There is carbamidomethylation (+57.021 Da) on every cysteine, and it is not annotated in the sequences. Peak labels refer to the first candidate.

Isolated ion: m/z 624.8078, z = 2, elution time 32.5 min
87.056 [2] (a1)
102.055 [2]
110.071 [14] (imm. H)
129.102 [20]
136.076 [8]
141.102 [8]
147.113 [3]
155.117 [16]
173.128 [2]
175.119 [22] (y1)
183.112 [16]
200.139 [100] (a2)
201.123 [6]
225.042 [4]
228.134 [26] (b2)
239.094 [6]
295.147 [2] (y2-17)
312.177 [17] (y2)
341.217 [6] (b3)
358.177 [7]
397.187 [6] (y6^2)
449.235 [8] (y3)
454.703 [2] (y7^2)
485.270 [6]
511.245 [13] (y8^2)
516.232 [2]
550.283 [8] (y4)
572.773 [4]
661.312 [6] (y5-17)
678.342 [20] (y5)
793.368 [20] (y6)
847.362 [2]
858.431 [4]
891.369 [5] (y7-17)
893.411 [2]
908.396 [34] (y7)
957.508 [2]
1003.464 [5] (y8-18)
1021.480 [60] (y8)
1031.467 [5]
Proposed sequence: NILDDQTHHR
ID confidence: 0.99
Mods: none; Chemical formula: C51H81N19O18; Calculated mass: 1247.6007 Da; Intensity explained: 75%; Bonds covered: 8 of 9; Protein's organism: Mytilus edulis; Residues the ladder does not order: N1-I2

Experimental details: This sample is of Mytilus edulis origin. Conditions of this sample: material: digestive gland mitochondria; extract: phosphoprotein enrichment; treatment: hypoxia-reoxygenation (10 min anoxia, 15 min reoxygenation). The enzyme used for digestion was trypsin. Which instrument? Q Exactive.